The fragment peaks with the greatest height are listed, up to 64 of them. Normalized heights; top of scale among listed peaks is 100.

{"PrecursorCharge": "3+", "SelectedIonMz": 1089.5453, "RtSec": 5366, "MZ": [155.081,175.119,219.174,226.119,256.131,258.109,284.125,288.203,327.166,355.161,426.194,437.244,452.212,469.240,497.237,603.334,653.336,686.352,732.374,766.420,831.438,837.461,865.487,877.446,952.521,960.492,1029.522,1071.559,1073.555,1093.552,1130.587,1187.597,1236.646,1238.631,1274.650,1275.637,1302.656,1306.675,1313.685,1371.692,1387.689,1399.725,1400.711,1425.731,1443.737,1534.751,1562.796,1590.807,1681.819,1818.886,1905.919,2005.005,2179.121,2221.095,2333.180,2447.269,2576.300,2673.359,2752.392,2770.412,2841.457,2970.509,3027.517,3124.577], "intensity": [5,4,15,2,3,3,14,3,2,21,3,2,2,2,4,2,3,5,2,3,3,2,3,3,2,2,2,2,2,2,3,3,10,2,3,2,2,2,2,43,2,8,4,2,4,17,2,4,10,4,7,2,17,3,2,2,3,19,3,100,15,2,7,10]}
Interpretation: AAPGEAPPELLCLVSHFYPSGGLEVEWELR 99%
Modifications: none
Molecular formula: C150H224N36O44S
Share of listed intensity explained: 77%
From protein: Tapasin (TAPBP, O15533)
Explained peaks:
  155.081 int(PG)
  175.119 y_1
  226.119 int(APG)
  258.109 int(GEA)
  284.125 int(PGE)
  288.203 y_2
  355.161 int(APGE)
  426.194 b_5
  437.244 int(PPEL)
  469.240 a_6
  497.237 b_6
  603.334 y_4
  653.336 int(PPELLC)
  686.352 y_12++
  732.374 y_5
  831.438 y_6
  960.492 y_7
  1073.555 y_8
  1130.587 y_9
  1187.597 y_10
  1274.650 y_11
  1371.692 y_12
  1534.751 y_13
  1562.796 y_28++
  1681.819 y_14
  1818.886 y_15
  1905.919 y_16
  2005.005 y_17
  2221.095 y_19
  2447.269 y_21
  2576.300 y_22
  2673.359 y_23
  2752.392 y_24-H2O
  2770.412 y_24
  2841.457 y_25
  2970.509 y_26
  3027.517 y_27
  3124.577 y_28

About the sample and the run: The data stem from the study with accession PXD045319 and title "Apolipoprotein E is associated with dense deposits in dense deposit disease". Source species: Homo sapiens. The protease used was trypsin.